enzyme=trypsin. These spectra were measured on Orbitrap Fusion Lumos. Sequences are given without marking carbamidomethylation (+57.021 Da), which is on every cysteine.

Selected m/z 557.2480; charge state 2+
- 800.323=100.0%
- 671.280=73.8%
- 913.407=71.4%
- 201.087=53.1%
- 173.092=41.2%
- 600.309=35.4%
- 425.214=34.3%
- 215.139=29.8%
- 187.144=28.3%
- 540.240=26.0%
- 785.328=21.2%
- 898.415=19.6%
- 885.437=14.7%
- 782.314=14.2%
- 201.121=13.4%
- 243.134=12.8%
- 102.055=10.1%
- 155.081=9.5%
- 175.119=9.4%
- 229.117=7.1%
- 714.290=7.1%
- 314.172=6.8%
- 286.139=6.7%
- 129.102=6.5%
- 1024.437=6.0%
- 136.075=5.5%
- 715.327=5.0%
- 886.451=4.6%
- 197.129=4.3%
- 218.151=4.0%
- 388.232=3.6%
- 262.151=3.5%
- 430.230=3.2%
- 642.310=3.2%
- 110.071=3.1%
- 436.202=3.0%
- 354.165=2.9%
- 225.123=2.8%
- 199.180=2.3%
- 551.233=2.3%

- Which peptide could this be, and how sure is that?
  AEIEMDYSR - 0.99

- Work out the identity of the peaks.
  y1 175.119, y2 262.151, y3 425.214, y4 540.240, y5 671.280, y6 800.323, y7 913.407, b2 201.087, b3 314.172, y6-H2O 782.314, y8-H2O 1024.437, a2 173.092, int. EI-CO 215.139, int. EI-H2O 225.123, int. EI 243.134, immonium E 102.055, immonium Y 136.075

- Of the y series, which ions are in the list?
  y1, y2, y3, y4, y5, y6 and y7.